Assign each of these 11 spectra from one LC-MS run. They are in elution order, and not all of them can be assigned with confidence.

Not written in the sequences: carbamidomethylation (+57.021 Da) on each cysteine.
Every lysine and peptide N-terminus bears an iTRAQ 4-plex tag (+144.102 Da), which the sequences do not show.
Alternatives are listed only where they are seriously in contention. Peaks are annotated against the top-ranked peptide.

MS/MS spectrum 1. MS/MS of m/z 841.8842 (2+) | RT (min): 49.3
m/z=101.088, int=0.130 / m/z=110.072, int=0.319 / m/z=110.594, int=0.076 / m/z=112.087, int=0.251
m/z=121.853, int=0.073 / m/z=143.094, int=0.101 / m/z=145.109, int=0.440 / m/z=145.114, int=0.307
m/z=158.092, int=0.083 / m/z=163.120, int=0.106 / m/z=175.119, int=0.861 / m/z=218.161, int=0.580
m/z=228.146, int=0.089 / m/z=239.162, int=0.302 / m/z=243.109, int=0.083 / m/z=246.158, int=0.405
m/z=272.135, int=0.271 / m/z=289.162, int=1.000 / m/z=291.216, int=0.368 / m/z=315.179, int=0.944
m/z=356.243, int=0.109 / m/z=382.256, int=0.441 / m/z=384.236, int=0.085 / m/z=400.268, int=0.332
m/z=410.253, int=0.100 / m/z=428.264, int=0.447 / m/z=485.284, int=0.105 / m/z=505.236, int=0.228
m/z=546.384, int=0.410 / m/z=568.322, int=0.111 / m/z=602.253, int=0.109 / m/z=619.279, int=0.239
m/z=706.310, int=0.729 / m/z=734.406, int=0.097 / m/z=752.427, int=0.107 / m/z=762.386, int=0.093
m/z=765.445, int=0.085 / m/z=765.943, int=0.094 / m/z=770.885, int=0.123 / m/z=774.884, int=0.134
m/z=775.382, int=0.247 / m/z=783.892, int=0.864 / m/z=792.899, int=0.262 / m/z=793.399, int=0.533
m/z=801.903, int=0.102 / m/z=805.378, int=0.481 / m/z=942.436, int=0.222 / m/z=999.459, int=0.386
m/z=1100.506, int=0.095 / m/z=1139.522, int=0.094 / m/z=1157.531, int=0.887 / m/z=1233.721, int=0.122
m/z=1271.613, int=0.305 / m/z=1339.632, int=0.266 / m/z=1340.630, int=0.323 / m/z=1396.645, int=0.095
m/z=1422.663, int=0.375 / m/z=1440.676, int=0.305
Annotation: y(2) = 289.16, b(2)-H3PO4 = 315.18, y(11) = 1157.53, y(1) = 175.12, y(6) = 706.31, a(1) = 218.16, y(7) = 805.38, b(3)-H3PO4 = 428.26, intact tag = 145.11, b(1) = 246.16, y(9) = 999.46, y(13)-H3PO4 M+1 = 1340.63, Imm-H = 110.07, y(2)-NH3 = 272.14, y(13)-H3PO4 = 1339.63, parent-H3PO4^2 = 792.90, Imm-R-NH3 = 112.09, y(5) = 619.28, y(4) = 505.24, y(8) = 942.44, y(5)-NH3 = 602.25, b(4)-H3PO4 = 485.28, y(10) = 1100.51, y(11)-H2O = 1139.52, y(1)-NH3 = 158.09
Possible sequences:
  TS[Phospho]LGTGHVSNSENR, probability 98%

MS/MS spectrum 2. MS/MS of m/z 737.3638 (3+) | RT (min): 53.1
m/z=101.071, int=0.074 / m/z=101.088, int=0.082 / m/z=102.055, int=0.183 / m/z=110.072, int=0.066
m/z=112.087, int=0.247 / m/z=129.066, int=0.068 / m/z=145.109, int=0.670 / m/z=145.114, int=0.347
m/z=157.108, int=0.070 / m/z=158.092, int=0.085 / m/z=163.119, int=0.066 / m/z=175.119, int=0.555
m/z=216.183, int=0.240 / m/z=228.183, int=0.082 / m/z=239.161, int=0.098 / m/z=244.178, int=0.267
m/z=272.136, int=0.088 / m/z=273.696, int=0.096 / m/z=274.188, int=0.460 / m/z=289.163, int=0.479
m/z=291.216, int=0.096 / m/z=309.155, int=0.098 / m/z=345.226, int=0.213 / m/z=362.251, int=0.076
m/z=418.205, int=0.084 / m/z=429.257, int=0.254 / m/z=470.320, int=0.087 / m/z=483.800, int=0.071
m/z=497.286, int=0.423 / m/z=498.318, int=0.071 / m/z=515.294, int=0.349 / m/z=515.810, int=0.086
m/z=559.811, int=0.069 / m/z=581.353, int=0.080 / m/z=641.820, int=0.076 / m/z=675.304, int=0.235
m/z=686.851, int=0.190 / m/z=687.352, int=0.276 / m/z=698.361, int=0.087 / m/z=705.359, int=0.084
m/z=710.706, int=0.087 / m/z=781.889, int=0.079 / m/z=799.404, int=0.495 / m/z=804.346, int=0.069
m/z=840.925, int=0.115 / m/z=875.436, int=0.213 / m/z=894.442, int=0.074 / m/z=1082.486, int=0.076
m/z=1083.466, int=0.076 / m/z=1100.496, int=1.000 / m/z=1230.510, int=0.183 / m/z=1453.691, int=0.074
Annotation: y(9) = 1100.50, intact tag = 145.11, y(1) = 175.12, y(12)^2 = 799.40, y(2) = 289.16, b(4)-H3PO4 = 515.29, y(10)^2 M+1 = 687.35, b(1) = 244.18, Imm-R-NH3 = 112.09, a(1) = 216.18, y(5) = 675.30, b(2) = 345.23, y(10)^2 = 686.85, Imm-E = 102.06, y(13)-H3PO4^2 = 840.93, y(2)-NH3 = 272.14, y(1)-NH3 = 158.09, y(3) = 418.21, y(9)-NH3 = 1083.47, y(9)-H2O = 1082.49, Imm-Q = 101.07, int(PQK) = 498.32, y(1)-H2O = 157.11, y(6) = 804.35
Possible sequences:
  VTST[Phospho]PQKPQAEQEENR, probability 95%
  VTS[Phospho]TPQKPQAEQEENR, probability 5%
Too few site-determining ions to place the modification firmly.

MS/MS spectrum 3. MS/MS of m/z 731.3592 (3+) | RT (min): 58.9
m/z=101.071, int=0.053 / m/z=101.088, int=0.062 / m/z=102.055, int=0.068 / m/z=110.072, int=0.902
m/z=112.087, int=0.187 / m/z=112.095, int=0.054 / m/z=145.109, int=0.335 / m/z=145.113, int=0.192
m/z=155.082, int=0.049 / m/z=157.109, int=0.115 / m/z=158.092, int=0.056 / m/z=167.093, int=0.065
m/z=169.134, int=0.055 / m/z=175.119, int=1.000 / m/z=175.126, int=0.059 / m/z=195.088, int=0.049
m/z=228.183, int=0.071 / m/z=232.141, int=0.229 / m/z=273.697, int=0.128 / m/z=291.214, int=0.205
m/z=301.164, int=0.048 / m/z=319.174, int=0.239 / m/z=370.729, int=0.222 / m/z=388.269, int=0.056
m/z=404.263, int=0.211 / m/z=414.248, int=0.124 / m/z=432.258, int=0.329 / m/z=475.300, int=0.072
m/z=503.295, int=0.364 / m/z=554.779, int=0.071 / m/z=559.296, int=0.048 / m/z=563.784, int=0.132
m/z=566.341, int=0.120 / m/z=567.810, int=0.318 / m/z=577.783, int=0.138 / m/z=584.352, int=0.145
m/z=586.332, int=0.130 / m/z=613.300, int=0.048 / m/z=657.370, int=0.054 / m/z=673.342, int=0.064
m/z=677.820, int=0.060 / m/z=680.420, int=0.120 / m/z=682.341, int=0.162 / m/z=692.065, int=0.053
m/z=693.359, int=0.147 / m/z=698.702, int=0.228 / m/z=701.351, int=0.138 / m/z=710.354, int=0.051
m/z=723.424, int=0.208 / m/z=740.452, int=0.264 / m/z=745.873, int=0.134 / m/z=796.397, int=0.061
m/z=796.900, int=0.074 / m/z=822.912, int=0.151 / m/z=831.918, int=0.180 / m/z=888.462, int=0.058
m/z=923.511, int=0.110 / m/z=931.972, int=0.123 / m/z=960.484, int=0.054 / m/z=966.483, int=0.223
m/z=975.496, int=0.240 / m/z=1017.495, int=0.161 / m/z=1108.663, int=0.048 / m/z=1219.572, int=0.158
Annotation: y(1) = 175.12, Imm-H = 110.07, b(4) = 503.30, intact tag = 145.11, b(3) = 432.26, y(10)^2 = 567.81, y(6) = 740.45, b(2) = 319.17, b(1) = 232.14, parent-H3PO4^3 = 698.70, y(6)^2 = 370.73, a(3) = 404.26, y(6)-NH3 = 723.42, Imm-R-NH3 = 112.09, y(16)-H3PO4^2 = 831.92, b(10)-H3PO4 = 1017.50, b(11)-H3PO4^2 = 577.78, y(14)-H3PO4^2 = 745.87, b(5)-H2O = 586.33, b(3)-H2O = 414.25, y(18)-H3PO4^2 = 931.97, int(PVVNR) = 566.34, y(1)-H2O = 157.11, y(8)-NH3 = 923.51, y(15)-H3PO4^2 M+1 = 796.90, a(4) = 475.30, Imm-E = 102.06, int(GH-CO) = 167.09, y(15)-H3PO4^2 = 796.40, b(13)-H3PO4^2 = 677.82, y(17)-H3PO4^2 = 888.46, y(1)-NH3 = 158.09, b(9)-H3PO4 = 960.48, b(6)-H2O = 657.37, y(13)-H3PO4^2 = 710.35, int(GH) = 195.09, b(2)-H2O = 301.16, y(10)-NH3^2 = 559.30, b(12)-H3PO4^2 = 613.30
Possible sequences:
  SSLATASS[Phospho]EGHAEPVVNRR, probability 50%
  SSLATAS[Phospho]SEGHAEPVVNRR, probability 50%
Too few site-determining ions to place the modification firmly.

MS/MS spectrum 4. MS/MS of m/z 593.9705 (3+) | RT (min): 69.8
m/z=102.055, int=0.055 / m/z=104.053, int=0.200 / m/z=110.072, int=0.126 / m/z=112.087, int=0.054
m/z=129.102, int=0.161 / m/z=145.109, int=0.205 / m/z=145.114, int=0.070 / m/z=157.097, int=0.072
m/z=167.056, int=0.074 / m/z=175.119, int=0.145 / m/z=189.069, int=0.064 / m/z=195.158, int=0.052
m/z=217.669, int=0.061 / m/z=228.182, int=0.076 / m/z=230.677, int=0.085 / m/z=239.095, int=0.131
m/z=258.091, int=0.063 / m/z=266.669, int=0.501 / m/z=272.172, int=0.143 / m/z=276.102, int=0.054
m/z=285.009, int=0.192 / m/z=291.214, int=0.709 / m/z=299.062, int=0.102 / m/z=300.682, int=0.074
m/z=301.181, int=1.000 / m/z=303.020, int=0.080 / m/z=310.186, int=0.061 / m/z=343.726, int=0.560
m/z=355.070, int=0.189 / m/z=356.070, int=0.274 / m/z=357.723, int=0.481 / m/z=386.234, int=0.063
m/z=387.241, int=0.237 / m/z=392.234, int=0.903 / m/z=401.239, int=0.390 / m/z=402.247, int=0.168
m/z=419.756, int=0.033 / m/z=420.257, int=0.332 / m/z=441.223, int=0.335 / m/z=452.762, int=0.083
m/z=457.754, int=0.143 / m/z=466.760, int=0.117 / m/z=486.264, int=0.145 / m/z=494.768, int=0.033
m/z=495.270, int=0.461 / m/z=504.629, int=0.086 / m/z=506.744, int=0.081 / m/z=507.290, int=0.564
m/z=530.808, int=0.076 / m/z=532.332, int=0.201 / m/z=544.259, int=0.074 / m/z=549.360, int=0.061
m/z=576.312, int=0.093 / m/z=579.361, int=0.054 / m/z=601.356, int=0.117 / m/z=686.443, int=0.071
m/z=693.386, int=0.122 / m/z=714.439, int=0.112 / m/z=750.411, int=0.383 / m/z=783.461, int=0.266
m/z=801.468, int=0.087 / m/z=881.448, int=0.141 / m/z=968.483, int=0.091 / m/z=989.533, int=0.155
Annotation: b(3)-H3PO4^2 = 301.18, y(1) = 291.21, y(3) = 507.29, b(2)^2 = 266.67, b(4)-H3PO4^2 = 357.72, b(7)-H3PO4^2 = 495.27, b(5)-H3PO4^2 = 401.24, y(6) = 750.41, y(7)^2 = 441.22, y(2) = 420.26, intact tag = 145.11, b(2) = 532.33, Imm-M = 104.05, y(2)-H2O = 402.25, int(GV-CO) = 129.10, b(7)-H3PO4 = 989.53, y(7) = 881.45, y(5) = 693.39, b(3)-H3PO4 = 601.36, b(6)-H3PO4^2 = 466.76, b(4)-H3PO4 = 714.44, y(4)-H2O = 576.31, y(8) = 968.48, b(5)-H3PO4 = 801.47, b(6)-H2O^2 = 506.74, b(7)^2 = 544.26, int(GV) = 157.10, int(MG) = 189.07, int(SMG-H2O) = 258.09, Imm-E = 102.06, int(SMG) = 276.10
Possible sequences:
  KDS[Phospho]LSMGVSSEK, probability 99%

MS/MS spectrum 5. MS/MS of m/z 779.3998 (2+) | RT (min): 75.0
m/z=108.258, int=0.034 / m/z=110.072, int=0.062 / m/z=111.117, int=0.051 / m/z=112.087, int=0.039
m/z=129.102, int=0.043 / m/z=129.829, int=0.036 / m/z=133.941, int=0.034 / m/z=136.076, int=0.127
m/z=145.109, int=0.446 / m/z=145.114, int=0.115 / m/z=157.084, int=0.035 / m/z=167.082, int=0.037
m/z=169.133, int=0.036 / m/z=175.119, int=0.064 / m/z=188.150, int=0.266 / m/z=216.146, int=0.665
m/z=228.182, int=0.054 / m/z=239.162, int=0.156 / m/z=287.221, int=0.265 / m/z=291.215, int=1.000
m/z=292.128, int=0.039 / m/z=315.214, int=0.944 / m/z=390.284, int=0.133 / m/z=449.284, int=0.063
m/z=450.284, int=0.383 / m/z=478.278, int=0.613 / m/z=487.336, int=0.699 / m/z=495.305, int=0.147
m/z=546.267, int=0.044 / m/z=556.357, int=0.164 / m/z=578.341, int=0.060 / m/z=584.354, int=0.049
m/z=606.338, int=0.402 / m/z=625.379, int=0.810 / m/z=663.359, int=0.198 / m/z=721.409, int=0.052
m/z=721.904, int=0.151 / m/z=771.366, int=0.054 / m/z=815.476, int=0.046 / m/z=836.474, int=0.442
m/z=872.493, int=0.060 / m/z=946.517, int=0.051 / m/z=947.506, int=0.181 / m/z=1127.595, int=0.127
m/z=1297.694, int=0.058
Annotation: y(1) = 291.22, b(2) = 315.21, y(3) = 487.34, b(1) = 216.15, b(3) = 478.28, intact tag = 145.11, b(4) = 606.34, a(3) = 450.28, a(1) = 188.15, a(2) = 287.22, b(5) = 663.36, y(4)-H3PO4 = 556.36, y(2) = 390.28, Imm-Y = 136.08, a(4) = 578.34, int(YQ) = 292.13
Possible sequences:
  AVYQGPGSS[Phospho]PVK, probability 95%

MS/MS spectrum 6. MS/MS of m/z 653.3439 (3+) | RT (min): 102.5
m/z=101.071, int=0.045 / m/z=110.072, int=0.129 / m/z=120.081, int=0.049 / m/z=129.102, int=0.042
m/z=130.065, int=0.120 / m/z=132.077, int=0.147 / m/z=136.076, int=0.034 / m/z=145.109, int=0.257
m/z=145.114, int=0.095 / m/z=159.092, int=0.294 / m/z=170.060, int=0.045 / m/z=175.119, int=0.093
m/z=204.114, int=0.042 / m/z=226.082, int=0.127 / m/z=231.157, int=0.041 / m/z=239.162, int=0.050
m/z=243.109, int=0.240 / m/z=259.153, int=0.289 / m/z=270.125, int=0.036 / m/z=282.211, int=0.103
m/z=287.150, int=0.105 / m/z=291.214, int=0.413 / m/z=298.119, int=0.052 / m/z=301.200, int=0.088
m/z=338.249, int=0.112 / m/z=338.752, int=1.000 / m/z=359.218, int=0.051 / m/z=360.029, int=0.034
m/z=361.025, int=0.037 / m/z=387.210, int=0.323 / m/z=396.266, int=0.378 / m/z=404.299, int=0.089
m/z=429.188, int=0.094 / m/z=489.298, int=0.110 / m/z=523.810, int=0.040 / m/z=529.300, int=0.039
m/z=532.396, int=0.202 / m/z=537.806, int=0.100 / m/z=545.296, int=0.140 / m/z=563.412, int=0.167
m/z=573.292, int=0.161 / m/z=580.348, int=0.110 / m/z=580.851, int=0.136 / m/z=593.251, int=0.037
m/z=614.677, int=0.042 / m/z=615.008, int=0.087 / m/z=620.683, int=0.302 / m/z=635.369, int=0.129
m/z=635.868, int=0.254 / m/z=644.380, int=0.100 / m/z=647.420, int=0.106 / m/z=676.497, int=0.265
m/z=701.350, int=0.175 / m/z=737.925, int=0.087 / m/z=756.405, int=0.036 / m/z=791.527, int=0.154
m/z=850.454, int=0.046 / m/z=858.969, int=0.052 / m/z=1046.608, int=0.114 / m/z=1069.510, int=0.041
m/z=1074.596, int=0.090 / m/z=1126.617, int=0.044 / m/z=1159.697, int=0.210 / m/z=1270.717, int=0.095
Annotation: y(3)^2 = 338.75, y(1) = 291.21, y(4)^2 = 396.27, b(2) = 387.21, parent-H3PO4^3 = 620.68, Imm-W = 159.09, b(1) = 259.15, y(3) = 676.50, intact tag = 145.11, y(8)-H3PO4 = 1159.70, b(4) = 701.35, y(2) = 563.41, b(3) = 573.29, y(4) = 791.53, a(3) = 545.30, y(8)-H3PO4^2 M+1 = 580.85, y(7)-H3PO4 = 1046.61, y(8)-H3PO4^2 = 580.35, y(6)^2 = 489.30, y(2)^2 = 282.21, y(9)-H3PO4^2 = 644.38, a(2) = 359.22, Imm-Q = 101.07, a(1) = 231.16, b(8)-H3PO4 = 1069.51, y(7)-H3PO4^2 = 523.81
Possible sequences:
  NQWQLS[Phospho]ADDLKK, probability 99%

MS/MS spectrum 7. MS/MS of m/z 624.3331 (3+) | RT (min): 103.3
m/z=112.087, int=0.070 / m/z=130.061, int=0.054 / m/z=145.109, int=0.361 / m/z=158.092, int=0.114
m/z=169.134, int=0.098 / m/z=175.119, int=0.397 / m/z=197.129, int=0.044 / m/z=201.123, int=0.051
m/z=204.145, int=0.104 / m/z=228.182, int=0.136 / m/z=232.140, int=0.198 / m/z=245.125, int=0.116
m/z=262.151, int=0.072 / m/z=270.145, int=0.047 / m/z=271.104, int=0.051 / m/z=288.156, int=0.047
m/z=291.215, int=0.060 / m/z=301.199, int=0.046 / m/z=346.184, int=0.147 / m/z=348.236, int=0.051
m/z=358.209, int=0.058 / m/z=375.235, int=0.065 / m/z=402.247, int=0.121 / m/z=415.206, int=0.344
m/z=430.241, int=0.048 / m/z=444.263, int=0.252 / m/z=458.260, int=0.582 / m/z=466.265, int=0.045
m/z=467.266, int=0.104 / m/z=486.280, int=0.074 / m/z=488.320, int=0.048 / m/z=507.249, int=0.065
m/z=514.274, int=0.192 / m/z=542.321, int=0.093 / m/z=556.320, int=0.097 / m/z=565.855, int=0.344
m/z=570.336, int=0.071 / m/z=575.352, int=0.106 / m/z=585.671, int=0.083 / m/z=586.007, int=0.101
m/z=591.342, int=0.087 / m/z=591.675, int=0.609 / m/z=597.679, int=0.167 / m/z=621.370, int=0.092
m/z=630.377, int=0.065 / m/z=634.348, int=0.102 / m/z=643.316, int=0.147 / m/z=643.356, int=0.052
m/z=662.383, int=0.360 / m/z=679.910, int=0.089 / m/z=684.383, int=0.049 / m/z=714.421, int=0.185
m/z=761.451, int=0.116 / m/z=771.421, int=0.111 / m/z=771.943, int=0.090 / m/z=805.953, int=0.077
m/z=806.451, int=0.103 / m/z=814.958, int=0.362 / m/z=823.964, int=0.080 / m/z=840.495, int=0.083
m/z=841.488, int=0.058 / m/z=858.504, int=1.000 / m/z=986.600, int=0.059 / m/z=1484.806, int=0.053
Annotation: y(8) = 858.50, parent-H3PO4^3 = 591.68, b(6)-H3PO4^2 = 458.26, y(1) = 175.12, intact tag = 145.11, y(6) = 662.38, b(3)-H3PO4 = 415.21, y(9)^2 = 565.86, b(1) = 232.14, b(4)-H3PO4 = 514.27, y(12)-H3PO4^2 = 714.42, b(5)-H3PO4 = 643.32, b(2) = 346.18, int(EK) = 402.25, y(2)-NH3 = 245.13, y(7) = 761.45, y(1)-NH3 = 158.09, y(5) = 575.35, a(1) = 204.15, int(PV-CO) = 169.13, b(8)-H3PO4^2 = 556.32, y(10)-H2O^2 = 621.37, y(11)^2 = 679.91, y(8)-H2O = 840.50, y(2) = 262.15, Imm-R-NH3 = 112.09, y(10)^2 = 630.38, y(3) = 375.24, b(6)^2 = 507.25, y(3)-NH3 = 358.21, b(10)-H3PO4^2 = 643.36, int(SL) = 201.12, y(4) = 488.32, int(SSL-H2O) = 270.15, int(SSL) = 288.16, int(PV) = 197.13
Possible sequences:
  SNS[Phospho]VEKPVSSLLSR, probability 99%

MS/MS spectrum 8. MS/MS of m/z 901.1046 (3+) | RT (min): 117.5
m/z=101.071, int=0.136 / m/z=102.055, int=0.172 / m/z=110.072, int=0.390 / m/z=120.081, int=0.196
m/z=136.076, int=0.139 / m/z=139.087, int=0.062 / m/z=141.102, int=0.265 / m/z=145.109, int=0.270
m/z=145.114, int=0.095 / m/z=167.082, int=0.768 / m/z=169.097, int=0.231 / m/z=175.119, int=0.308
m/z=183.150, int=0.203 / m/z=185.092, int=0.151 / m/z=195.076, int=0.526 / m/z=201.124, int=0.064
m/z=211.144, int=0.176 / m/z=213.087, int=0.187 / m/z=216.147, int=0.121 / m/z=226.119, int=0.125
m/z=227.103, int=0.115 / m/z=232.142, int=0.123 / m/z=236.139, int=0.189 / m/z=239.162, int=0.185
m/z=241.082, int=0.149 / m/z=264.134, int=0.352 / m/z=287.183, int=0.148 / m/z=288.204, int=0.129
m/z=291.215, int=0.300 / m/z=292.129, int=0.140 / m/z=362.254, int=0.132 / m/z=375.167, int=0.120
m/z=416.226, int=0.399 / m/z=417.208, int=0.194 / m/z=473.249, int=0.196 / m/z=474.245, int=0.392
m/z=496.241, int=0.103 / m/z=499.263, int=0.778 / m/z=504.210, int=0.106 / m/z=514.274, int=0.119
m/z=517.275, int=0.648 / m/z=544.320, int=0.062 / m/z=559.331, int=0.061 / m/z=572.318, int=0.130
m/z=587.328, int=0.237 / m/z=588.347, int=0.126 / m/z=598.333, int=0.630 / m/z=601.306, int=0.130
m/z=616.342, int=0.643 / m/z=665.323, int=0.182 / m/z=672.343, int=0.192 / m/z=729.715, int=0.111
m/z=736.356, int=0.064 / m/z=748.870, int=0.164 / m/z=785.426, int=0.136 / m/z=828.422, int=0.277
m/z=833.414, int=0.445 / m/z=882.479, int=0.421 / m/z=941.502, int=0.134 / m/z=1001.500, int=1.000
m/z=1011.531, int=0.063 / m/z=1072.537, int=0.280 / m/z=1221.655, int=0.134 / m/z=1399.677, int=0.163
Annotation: y(10) = 1001.50, b(4)-H2O = 499.26, b(4) = 517.28, b(5) = 616.34, b(5)-H2O = 598.33, y(8) = 833.41, b(3) = 416.23, y(1) = 175.12, y(11) = 1072.54, b(7) = 828.42, intact tag = 145.11, int(AP-CO) = 141.10, int(AP) = 169.10, int(LP-CO) = 183.15, y(8)^2 = 417.21, int(PD) = 213.09, y(6) = 665.32, int(LP) = 211.14, Imm-E = 102.06, y(15)^2 = 748.87, b(12) = 1399.68, int(PD-CO) = 185.09, b(2) = 287.18, b(8) = 941.50, a(5) = 588.35, b(1) = 216.15, int(PPTEA) = 496.24, int(TV) = 201.12, y(7) = 736.36
Possible sequences:
  AAETVPDLPS[Phospho]PPTEAPAPASNTSTR, probability 99%

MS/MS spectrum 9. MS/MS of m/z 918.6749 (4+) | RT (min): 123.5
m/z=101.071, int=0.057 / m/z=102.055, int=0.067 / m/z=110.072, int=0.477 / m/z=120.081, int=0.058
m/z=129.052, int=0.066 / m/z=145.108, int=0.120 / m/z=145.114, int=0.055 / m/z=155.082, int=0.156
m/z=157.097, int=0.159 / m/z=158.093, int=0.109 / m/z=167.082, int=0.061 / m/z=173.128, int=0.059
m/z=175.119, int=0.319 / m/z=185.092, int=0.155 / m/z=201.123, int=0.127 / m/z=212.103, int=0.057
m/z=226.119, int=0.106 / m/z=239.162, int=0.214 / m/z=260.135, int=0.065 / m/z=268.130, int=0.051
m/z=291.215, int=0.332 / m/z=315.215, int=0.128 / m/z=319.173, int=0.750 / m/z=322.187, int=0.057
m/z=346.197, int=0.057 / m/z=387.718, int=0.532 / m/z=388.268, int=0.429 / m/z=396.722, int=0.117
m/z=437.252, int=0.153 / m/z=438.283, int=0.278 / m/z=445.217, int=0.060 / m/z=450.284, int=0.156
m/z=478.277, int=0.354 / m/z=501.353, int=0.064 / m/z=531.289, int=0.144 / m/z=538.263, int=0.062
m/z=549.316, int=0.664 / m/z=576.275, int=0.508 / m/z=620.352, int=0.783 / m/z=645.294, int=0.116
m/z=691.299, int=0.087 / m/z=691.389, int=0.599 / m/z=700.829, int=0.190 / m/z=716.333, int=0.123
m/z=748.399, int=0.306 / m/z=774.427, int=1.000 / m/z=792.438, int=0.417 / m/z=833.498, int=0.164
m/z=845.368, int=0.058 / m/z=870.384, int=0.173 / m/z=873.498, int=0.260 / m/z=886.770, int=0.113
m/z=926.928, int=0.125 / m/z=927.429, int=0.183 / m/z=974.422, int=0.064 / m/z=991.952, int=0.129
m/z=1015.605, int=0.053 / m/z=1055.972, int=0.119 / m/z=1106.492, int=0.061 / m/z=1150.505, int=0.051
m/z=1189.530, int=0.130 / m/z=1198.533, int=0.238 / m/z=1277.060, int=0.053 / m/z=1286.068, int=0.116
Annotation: b(7)-H2O = 774.43, b(5) = 620.35, y(3) = 319.17, b(4) = 549.32, b(6) = 691.39, y(6) = 576.28, Imm-H = 110.07, b(7) = 792.44, b(3) = 478.28, y(1) = 175.12, b(8)-H2O = 873.50, y(14)-H3PO4^2 = 700.83, y(18)-H3PO4^2 M+1 = 927.43, y(17)-H3PO4^2 = 870.38, int(SP-CO) = 157.10, a(3) = 450.28, int(SP) = 185.09, b(2) = 315.22, int(TV) = 201.12, y(18)-H3PO4^2 = 926.93, intact tag = 145.11, y(20)-H3PO4^2 = 1055.97, y(1)-NH3 = 158.09, y(7) = 691.30, Imm-E = 102.06, y(21)-H3PO4^2 = 1106.49, int(SP-H2O) = 167.08, int(TV-CO) = 173.13, Imm-Q = 101.07
Possible sequences:
  GLYAAATVISSPSTEELSHDQGDRAS[Phospho]LDAADSGR, probability 75%
  GLYAAATVISSPSTEELS[Phospho]HDQGDRASLDAADSGR, probability 15%
Too few site-determining ions to place the modification firmly.

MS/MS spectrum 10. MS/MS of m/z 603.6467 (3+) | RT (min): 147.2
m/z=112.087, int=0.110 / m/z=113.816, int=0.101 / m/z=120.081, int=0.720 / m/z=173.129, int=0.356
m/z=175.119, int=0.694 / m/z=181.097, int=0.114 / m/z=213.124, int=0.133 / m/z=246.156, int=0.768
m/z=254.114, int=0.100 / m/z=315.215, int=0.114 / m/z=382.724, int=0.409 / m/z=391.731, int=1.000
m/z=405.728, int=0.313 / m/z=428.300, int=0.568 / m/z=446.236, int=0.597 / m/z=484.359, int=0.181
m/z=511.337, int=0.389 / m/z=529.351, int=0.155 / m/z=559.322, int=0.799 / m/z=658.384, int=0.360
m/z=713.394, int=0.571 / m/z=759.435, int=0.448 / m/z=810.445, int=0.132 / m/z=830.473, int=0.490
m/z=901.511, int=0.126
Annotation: y(5) = 559.32, y(2) = 246.16, y(1) = 175.12, y(4) = 446.24, b(6)-H3PO4 = 713.39, b(3) = 428.30, y(8) = 830.47, y(7) = 759.44, b(4)-H2O = 511.34, y(6) = 658.38, b(4) = 529.35, b(7)-H3PO4 = 810.45, y(9) = 901.51, b(2) = 315.22, Imm-R-NH3 = 112.09
Possible sequences:
  GLLTDS[Phospho]PAATVLAEAR, probability 99%

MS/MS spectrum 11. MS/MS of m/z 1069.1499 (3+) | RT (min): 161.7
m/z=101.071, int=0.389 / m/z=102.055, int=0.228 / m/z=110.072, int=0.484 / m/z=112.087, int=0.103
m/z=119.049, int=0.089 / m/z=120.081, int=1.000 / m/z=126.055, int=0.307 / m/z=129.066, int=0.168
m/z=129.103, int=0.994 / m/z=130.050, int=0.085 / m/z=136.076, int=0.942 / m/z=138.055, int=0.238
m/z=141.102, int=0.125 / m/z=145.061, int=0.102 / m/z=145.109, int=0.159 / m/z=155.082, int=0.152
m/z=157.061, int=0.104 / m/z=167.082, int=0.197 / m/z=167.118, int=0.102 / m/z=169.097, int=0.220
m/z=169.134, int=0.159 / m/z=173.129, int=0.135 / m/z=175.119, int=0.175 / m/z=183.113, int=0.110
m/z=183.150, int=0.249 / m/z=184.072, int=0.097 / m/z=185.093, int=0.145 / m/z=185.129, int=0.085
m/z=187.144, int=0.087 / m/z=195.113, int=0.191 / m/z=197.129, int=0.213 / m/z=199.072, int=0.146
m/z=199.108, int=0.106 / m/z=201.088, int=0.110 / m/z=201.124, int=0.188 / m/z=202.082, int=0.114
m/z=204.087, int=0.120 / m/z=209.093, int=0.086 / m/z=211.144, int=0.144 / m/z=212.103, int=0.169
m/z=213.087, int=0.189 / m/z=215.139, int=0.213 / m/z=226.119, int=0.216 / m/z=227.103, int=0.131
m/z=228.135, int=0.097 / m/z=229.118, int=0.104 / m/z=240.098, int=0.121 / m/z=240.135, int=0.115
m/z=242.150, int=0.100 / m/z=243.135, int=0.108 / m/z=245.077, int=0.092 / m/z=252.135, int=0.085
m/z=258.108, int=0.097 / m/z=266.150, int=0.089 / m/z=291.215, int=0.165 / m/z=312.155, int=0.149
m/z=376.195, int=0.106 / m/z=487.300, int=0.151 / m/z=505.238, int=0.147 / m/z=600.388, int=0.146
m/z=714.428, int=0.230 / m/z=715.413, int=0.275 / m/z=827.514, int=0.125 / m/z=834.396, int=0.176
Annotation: Imm-Q = 101.07, b(5) = 714.43, Imm-E = 102.06, y(7) = 834.40, y(1) = 175.12, intact tag = 145.11, b(3) = 487.30, y(4) = 505.24, b(4) = 600.39, b(6) = 827.51, y(3) = 376.20, Imm-R-NH3 = 112.09
Possible sequences:
  QTLINIPALNDS[Phospho]DS[Phospho]EVEDISEIESNR, probability 85%

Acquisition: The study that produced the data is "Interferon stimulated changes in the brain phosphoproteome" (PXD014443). The sample comes from Mus musculus. Recorded for this sample: material: primary astrocytes; extract: singly phosphorylated peptides; fraction: 2. Cleavage enzyme: trypsin. MS used: Q Exactive.